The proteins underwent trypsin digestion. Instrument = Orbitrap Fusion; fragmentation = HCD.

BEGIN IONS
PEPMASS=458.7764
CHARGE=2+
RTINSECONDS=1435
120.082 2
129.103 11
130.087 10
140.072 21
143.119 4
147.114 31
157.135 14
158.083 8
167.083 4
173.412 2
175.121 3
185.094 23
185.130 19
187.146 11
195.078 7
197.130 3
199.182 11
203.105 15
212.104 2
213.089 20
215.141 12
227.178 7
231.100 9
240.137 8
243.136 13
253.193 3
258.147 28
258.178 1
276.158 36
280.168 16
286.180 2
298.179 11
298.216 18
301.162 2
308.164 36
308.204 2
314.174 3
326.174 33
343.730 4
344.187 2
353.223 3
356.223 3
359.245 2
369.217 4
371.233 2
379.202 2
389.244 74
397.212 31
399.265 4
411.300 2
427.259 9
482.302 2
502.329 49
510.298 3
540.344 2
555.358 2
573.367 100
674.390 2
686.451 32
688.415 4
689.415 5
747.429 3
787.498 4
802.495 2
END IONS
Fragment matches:
m/z 129.103: y1-H2O
m/z 130.087: y1-NH3
m/z 147.114: y1
m/z 157.135: int. IA-CO
m/z 185.130: int. IA
m/z 187.146: int. TI-CO
m/z 197.130: int. TI-H2O
m/z 199.182: int. IL-CO
m/z 203.105: a2
m/z 213.089: b2-H2O
m/z 215.141: int. TI
m/z 227.178: int. IL
m/z 231.100: b2
m/z 243.136: int. LE
m/z 258.147: y2-H2O
m/z 276.158: y2
m/z 286.180: int. TIA
m/z 298.216: int. IAI
m/z 326.174: b3-H2O
m/z 343.730: y6(2+)
m/z 344.187: b3
m/z 356.223: int. ILE
m/z 371.233: y3-H2O
m/z 389.244: y3
m/z 397.212: b4-H2O
m/z 399.265: int. TIAI
m/z 411.300: int. IAIL
m/z 427.259: int. AILE
m/z 502.329: y4
m/z 510.298: b5-H2O
m/z 555.358: y5-H2O
m/z 573.367: y5
m/z 686.451: y6
m/z 787.498: y7
Leading candidate: ETIAILEK (secure)
Elemental formula: C41H73N9O14
Theoretical neutral mass: 915.5277 Da
Share of listed intensity explained: 77%
Cleavages seen: 7 of 7
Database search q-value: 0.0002
Neutral mass: 915.538 Da
Stretches of unproven order: none